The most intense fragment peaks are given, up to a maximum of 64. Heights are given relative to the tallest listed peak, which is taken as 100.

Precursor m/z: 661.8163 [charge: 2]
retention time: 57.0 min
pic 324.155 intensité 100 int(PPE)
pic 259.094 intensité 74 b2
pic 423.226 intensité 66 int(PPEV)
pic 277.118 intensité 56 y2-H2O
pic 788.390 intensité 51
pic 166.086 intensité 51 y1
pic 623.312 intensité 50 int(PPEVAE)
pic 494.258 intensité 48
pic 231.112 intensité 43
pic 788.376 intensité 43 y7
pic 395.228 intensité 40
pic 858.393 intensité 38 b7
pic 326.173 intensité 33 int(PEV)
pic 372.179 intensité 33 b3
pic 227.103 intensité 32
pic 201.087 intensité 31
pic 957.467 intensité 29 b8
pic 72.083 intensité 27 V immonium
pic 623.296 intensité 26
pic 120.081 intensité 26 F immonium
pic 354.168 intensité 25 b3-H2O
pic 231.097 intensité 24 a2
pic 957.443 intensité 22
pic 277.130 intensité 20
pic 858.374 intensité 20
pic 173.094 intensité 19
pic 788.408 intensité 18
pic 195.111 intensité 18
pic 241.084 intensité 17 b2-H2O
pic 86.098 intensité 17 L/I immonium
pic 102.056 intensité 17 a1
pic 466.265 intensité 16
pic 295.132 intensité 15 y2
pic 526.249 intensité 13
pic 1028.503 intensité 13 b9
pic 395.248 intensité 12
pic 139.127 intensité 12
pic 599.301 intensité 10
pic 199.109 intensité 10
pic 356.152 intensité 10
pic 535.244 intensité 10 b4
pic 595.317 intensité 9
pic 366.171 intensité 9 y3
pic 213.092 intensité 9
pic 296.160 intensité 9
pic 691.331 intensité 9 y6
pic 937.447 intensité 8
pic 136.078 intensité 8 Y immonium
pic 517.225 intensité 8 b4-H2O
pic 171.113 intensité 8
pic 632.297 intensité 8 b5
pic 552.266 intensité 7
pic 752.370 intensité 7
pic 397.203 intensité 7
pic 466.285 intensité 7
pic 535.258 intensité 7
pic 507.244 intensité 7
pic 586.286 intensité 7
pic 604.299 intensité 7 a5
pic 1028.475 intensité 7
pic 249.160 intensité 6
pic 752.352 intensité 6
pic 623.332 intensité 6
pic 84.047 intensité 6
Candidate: EEIYPPEVAEF
Estimated confidence: 99%
Runners-up: nothing close
Mods: none | Intensity explained: 58% | Backbone bonds with an ion: 8 of 10 | Observed mass: 1321.618 Da

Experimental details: Species sampled: Homo sapiens. The study asks whether the peptide-editing chaperone tapasin focuses the MHC class I peptide repertoire toward high-affinity ligands. MHC class I peptides were eluted from 721.220 cells engineered to express tapasin and one of three closely related allomorphs: HLA-B*44:02 (tapasin dependent), HLA-B*44:05 (tapasin independent) or HLA-B*44:05 W147A (tapasin dependent). The peptides of each line were fractionated into pools and analysed by mass spectrometry. Enzyme field: none; sample not digested. The peptides were measured on TripleTOF 5600.